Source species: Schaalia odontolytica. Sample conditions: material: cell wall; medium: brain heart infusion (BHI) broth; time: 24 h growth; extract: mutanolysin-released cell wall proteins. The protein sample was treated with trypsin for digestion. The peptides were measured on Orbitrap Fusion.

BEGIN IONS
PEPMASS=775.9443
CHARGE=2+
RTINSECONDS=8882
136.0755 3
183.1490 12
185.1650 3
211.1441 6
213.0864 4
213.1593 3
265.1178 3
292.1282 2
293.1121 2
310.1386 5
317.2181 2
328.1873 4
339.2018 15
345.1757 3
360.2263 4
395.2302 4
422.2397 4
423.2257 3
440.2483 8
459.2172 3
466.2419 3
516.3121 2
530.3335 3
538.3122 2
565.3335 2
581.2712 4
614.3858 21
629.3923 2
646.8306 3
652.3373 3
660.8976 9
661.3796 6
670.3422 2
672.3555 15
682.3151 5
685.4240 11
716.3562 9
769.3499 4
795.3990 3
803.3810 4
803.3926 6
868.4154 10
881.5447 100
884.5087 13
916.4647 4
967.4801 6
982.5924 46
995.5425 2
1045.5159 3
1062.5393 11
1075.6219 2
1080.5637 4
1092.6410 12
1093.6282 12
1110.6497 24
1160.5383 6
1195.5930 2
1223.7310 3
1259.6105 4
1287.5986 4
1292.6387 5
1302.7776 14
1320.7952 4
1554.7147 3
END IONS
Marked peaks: int. PI-CO 183.1490, int. PI 211.1441, b2-H2O 213.0864, b3-H2O 310.1386, y3 317.2181, int. PIQ 339.2018, b4-H2O 423.2257, int. TPIQ 440.2483, int. PVAPTV 565.3335, y6 614.3858, y13²⁺ 660.8976, b6 670.3422, y7 685.4240, y9 881.5447, y10 982.5924, y11-H2O 1092.6410, y11-NH3 1093.6282, y11 1110.6497, y12 1223.7310, y13-H2O 1302.7776, y13 1320.7952
Sequence: ETPIQTPVAPTVGLK [99%]
Formula: C70H119N17O22 | Calculated monoisotopic mass: 1549.8716 Da | Error: +1.6 ppm | Cleavages seen: 8 of 14 | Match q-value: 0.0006 | Protein's organism: Schaalia odontolytica